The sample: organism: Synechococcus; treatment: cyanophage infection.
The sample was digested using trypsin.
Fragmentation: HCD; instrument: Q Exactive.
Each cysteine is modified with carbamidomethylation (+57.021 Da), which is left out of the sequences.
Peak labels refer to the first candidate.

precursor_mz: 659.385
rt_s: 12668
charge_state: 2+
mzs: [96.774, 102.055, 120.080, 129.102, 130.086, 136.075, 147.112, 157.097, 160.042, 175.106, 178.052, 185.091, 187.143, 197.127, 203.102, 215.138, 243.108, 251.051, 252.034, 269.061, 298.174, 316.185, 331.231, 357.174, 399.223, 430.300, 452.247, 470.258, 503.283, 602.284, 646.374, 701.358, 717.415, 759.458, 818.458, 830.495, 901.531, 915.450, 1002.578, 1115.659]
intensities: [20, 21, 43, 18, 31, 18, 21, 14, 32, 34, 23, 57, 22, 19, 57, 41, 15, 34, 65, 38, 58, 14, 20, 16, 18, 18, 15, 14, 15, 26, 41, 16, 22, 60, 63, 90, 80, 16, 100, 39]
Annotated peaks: 147.112 y1; 331.231 y3; 430.300 y4; 646.374 y6; 759.458 y7; 830.495 y8; 901.531 y9; 1002.578 y10; 1115.659 y11; 203.102 b2; 316.185 b3; 129.102 y1-H2O; 130.086 y1-NH3; 185.091 b2-H2O; 298.174 b3-H2O; 399.223 b4-H2O; 470.258 b5-H2O; 175.106 a2; 187.143 internal TL-CO; 197.127 internal TL-H2O; 215.138 internal TL
Best hit: TTLTAAITN[Deamidated]VLAK (0.98)
Mods: deamidation on N9; Elemental formula: C58H104N14O20; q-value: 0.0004; Neutral mass: 1316.755 Da